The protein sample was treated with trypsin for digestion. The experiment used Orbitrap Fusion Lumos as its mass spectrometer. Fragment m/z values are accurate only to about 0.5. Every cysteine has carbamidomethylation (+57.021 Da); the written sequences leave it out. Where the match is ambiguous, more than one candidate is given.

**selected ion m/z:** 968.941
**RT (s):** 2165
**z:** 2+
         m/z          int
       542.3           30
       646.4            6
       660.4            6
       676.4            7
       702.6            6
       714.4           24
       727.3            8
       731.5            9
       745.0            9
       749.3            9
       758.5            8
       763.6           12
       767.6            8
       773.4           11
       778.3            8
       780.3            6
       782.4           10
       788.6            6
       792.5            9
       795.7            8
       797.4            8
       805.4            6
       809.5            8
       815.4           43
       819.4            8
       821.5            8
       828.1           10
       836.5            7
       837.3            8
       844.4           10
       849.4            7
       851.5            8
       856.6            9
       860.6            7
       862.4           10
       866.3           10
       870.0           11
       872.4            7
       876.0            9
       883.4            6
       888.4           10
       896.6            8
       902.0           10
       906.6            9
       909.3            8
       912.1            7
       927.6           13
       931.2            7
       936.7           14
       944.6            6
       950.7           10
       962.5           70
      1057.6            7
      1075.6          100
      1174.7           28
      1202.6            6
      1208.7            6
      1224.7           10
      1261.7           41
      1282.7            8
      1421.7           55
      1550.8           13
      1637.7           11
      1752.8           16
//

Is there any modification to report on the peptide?
The answer is no.

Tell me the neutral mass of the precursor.
Take the m/z, subtract 1.00728, multiply what remains by 2, and you get 1935.867 Da.

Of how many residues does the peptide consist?
The peptide is 17 residues long.

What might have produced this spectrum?
  IADSECSVLFTGDGFYR: 0.99

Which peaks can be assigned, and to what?
542.3 = y4; 676.4 = b6; 714.4 = y6; 797.4 = y7-H2O; 815.4 = y7; 819.4 = y14(2+); 844.4 = b8-H2O; 862.4 = b8; 944.6 = y8-H2O; 962.5 = y8; 1057.6 = y9-H2O; 1075.6 = y9; 1174.7 = y10; 1261.7 = y11; 1421.7 = y12; 1550.8 = y13; 1637.7 = y14; 1752.8 = y15

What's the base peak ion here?
The peak at m/z 1075.6 comes from y9, that is, the last 9 residues (LFTGDGFYR), charge 1+.

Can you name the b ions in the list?
b6 and b8.

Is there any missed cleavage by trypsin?
No missed cleavages.

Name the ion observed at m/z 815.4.
mz=815.4; ion=y7; description=the last 7 residues (TGDGFYR), charge 1+